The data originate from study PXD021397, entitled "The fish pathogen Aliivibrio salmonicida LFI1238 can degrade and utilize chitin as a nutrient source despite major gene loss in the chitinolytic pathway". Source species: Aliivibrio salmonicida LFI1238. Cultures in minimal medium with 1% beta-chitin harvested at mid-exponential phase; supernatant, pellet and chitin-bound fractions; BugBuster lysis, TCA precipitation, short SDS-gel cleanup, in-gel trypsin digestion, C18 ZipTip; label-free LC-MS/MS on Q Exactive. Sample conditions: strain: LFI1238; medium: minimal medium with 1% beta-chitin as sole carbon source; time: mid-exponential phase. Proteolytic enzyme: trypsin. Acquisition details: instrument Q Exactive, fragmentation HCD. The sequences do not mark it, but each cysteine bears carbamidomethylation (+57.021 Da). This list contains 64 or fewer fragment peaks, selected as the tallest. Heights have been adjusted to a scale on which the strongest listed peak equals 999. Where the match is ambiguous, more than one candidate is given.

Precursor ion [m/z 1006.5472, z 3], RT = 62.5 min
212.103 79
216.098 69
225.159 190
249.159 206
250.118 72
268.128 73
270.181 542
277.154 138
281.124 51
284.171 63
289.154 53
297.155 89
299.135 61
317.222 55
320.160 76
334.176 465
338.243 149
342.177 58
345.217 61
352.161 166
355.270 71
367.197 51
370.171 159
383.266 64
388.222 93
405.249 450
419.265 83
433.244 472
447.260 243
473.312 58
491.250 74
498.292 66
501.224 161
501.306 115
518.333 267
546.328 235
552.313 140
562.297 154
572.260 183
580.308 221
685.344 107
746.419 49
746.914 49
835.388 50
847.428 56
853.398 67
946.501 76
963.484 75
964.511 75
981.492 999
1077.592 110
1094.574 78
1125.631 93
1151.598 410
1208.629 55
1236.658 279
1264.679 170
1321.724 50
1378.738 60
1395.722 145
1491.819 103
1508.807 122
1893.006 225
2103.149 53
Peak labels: 284.171 y2, 501.224 y4, 572.260 y5, 685.344 y6, 981.492 y9, 491.250 y9^2+, 1094.574 y10, 1151.598 y11, 1264.679 y12, 1395.722 y13, 1508.807 y14, 1893.006 y18, 2103.149 y20, 1236.658 y25^2+, 270.181 b3, 433.244 b4, 546.328 b5, 1125.631 b12, 1491.819 b16-H2O, 405.249 a4, 518.333 a5, 212.103 int PGG, 216.098 int GSA, 249.159 int LY-CO, 277.154 int LY, 297.155 int PAQ, 299.135 int PGGS, 334.176 int GLY, 370.171 int PGGSA, 447.260 int GLYI, 498.292 int PSTVL
Peptide call: VGLYIPGGSAPLPSTVLMLGIPAQIAGCHK, very high
Calculated monoisotopic mass: 3016.6242 Da
Backbone bonds with an ion: 15 of 29
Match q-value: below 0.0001
Protein's organism: Aliivibrio salmonicida
Precursor neutral mass: 3016.620 Da